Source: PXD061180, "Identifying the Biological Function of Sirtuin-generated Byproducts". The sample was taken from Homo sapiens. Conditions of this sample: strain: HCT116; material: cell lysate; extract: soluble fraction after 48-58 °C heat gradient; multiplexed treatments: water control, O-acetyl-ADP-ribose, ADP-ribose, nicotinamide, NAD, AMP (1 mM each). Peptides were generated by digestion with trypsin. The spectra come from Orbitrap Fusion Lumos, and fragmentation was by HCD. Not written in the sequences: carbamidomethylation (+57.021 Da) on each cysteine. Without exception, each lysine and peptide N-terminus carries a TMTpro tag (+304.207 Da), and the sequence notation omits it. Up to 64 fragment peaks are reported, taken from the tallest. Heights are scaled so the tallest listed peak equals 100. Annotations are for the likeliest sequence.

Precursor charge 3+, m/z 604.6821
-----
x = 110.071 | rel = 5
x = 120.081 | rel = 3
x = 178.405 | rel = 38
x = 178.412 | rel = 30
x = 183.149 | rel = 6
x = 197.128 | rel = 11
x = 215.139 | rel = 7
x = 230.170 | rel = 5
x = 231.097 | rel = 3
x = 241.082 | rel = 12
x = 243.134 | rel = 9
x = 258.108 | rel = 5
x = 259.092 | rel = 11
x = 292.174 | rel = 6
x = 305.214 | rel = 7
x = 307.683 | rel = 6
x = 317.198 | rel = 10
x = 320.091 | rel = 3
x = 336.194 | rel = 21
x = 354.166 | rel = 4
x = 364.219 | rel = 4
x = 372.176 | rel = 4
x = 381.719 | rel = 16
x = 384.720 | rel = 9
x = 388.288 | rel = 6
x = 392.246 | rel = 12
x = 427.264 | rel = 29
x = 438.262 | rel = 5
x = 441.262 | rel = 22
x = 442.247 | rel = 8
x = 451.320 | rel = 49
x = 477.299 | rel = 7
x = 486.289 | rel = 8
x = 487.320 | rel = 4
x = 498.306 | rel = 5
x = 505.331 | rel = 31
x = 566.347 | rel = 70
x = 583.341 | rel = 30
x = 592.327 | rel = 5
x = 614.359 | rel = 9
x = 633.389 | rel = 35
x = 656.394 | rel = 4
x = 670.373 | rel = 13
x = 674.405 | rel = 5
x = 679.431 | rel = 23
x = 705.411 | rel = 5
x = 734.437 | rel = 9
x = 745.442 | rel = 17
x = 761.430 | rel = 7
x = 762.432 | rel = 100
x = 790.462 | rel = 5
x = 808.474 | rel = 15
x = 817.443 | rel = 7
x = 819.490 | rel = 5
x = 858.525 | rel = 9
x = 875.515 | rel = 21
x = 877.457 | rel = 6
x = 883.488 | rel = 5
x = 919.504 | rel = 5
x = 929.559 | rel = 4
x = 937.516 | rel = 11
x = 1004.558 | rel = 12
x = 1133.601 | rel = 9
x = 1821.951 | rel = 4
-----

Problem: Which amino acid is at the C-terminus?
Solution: Lysine [K].

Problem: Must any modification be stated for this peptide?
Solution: Yes, the peptide carries deamidation on Q6.

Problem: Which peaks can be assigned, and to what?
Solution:
m/z 451.320: y1 +K
m/z 566.347: y2 +D
m/z 679.431: y3 +L
m/z 808.474: y4 +E
m/z 937.516: y5 +Q(deam)
m/z 392.246: b1 +S
m/z 505.331: b2 +I
m/z 633.389: b3 +Q
m/z 762.432: b4 +E
m/z 875.515: b5 +I
m/z 1004.558: b6 +Q(deam)
m/z 1133.601: b7 +E
m/z 790.462: y4-H2O
m/z 919.504: y5-H2O
m/z 487.320: b2-H2O
m/z 734.437: a4
m/z 215.139: internal EI-CO
m/z 231.097: internal Q(deam)E-CO
m/z 241.082: internal Q(deam)E-H2O
m/z 243.134: internal EI
m/z 258.108: internal QE
m/z 259.092: internal Q(deam)E
m/z 354.166: internal EIQ(deam)-H2O
m/z 372.176: internal EIQ(deam)
m/z 305.214: intact tag

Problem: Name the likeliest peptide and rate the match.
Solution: SIQEIQ(deam)ELDK [99%]

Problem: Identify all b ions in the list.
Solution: b1, b2, b3, b4, b5, b6 and b7.